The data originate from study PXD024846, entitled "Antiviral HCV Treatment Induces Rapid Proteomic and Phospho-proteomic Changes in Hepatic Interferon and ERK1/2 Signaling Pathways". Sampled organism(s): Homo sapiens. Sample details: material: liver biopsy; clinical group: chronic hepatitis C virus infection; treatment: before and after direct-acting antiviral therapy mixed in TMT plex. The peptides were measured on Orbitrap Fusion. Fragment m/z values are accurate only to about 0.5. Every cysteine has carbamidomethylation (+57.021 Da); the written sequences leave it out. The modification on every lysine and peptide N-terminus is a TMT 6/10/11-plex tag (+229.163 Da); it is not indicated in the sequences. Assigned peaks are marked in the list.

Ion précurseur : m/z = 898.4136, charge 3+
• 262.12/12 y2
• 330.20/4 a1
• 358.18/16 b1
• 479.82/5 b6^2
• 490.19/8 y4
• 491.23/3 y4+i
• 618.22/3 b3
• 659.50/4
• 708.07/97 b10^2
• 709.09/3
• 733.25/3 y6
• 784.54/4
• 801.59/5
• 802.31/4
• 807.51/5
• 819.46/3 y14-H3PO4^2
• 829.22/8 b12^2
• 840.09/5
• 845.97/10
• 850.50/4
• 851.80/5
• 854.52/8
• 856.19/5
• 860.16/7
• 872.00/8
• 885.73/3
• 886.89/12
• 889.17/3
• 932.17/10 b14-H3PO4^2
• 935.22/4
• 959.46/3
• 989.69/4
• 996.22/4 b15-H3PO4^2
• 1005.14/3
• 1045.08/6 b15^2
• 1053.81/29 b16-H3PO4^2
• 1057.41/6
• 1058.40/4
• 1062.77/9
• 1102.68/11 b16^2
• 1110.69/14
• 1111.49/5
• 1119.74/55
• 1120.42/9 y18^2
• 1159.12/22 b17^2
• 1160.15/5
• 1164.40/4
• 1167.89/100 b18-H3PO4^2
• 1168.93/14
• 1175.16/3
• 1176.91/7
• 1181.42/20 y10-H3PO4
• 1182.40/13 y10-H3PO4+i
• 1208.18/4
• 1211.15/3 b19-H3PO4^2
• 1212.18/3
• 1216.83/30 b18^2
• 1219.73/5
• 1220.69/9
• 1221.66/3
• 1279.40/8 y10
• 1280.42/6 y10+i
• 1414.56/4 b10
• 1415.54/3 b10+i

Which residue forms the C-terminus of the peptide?
Arginine, written R.

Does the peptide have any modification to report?
Yes, it has phosphorylation on S14.

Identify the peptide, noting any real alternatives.
QPYPSRPPFDNQHS[Phospho]QDLDSR, probability 0.99

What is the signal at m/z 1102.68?
The peak at m/z 1102.68 comes from b16^2, that is, the first 16 residues (QPYPSRPPFDNQHSQD), charge 2+.

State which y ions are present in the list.
y2, y4, y6, y10 and y18.